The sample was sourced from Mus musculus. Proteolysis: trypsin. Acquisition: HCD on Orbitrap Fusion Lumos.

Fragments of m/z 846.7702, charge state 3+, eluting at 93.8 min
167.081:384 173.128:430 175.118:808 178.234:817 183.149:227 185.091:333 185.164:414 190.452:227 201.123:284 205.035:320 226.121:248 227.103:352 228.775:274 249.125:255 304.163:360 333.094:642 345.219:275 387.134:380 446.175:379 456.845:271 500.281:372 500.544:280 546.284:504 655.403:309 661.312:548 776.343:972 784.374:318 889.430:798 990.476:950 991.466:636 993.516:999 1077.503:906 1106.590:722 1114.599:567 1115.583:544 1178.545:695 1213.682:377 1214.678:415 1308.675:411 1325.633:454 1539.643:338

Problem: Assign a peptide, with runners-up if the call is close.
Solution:
* KIATIQQTTEVFTSTLDDLEER (very strong)

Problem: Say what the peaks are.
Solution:
- y_1, 175.118
- y_2, 304.163
- y_4, 546.284
- b_6, 655.403
- y_5, 661.312
- y_6, 776.343
- y_7, 889.430
- y_8, 990.476
- y_9, 1077.503
- b_10, 1114.599
- y_10, 1178.545
- b_11, 1213.682
- b_11 13C, 1214.678
- y_11, 1325.633